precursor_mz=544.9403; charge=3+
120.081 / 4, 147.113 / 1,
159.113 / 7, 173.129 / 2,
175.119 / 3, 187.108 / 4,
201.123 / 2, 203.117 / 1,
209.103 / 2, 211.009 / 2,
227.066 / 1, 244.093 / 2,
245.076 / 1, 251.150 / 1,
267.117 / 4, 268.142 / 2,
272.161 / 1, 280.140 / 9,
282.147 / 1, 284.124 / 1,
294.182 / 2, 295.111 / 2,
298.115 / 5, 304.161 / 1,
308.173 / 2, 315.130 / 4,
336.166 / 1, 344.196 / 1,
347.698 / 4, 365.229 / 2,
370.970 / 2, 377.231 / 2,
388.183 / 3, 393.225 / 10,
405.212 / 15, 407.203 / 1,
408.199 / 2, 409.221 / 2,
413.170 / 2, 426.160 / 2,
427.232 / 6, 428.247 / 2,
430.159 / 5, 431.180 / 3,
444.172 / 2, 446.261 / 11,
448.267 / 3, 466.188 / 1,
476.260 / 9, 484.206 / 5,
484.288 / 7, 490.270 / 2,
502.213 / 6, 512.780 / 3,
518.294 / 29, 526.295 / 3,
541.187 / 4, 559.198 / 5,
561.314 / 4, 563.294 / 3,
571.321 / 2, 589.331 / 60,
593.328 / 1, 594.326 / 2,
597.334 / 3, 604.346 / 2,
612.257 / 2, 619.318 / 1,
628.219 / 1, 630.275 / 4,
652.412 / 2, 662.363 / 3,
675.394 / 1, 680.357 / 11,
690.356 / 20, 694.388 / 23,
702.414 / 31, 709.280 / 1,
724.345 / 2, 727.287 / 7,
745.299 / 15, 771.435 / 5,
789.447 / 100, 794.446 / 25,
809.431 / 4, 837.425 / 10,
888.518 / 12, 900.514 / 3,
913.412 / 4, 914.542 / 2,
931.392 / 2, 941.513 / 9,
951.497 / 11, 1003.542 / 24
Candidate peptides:
#1 SVEDAQDVSLALTQ[+0.9840]R 0.99
PTMs: deamidation on Q14 | Molecular formula: C67H113N19O28 | Monoisotopic mass: 1631.8002 Da | Error: -0.7 ppm | Matched intensity: 57% | Cleavages seen: 12 of 14 | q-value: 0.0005 | Protein match: Collagen alpha-3(VI) chain (COL6A3, P12111) | Position in protein: 1755-1769 | Species: Homo sapiens | Residues the ladder does not order: S1-V2, E3-D4
Peak annotations: y7 = 789.45, y5 = 589.33, y6 = 702.41, y4 = 518.29, y9 = 1003.54, y3 = 405.21, b7 = 745.30, y8 = 888.52, b7-18 = 727.29, a2 = 159.11, b5 = 502.21, y7-18 = 771.44, int(DAQD) = 430.16, b5-18 = 484.21, b6 = 630.28, b2 = 187.11, int(DAQ) = 315.13, y1 = 175.12, y3-17 = 388.18, b4 = 431.18, y5-18 = 571.32, b9 = 931.39, int(SL-28) = 173.13, b4-18 = 413.17, int(QD) = 244.09, int(SL) = 201.12, b6-18 = 612.26, int(EDAQ) = 444.17, int(SLA) = 272.16, y2 = 304.16, int(ED) = 245.08, int(ED-18) = 227.07

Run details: Source species: Homo sapiens. Experimental condition: material: synovial tissue biopsy; clinical group: rheumatoid arthritis, myeloid pathotype; treatment: none (treatment-naive); extract: total proteome. Peptides were produced with trypsin as the protease. Tandem mass spectra were obtained on Q Exactive.